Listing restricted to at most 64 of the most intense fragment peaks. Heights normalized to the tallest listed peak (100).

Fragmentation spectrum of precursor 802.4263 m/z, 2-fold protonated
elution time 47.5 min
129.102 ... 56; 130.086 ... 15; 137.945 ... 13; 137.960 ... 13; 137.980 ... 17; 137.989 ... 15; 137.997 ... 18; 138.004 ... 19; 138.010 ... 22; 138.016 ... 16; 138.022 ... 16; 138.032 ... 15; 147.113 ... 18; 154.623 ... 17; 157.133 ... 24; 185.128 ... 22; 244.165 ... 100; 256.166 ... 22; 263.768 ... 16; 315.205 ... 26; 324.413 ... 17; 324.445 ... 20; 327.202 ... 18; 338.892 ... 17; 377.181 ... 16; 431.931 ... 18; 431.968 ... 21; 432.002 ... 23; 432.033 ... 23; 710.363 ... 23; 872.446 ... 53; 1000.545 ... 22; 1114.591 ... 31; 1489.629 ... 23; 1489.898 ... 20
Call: AIAAYNKGESAAAAAPK, 99%
PTMs: none | Chemical formula: C70H114N20O23 | Calculated monoisotopic mass: 1602.8366 Da | Intensity explained: 52% | Bond coverage: 9 of 16 | Neutral mass: 1602.838 Da | Order not shown by the fragments: A1-I2, G8-A14
Fragment annotation:
129.102 → y1-H2O
130.086 → y1-NH3
147.113 → y1
157.133 → a2
185.128 → b2
244.165 → y2
256.166 → b3
315.205 → y3
327.202 → b4
710.363 → y15++
872.446 → y10
1000.545 → y11
1114.591 → y12

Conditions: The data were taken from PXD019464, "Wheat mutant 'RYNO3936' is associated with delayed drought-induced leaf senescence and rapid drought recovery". Species of origin: Triticum aestivum. Recorded for this sample: material: leaf. The proteins were cleaved with trypsin. Instrument for these spectra: Orbitrap Fusion.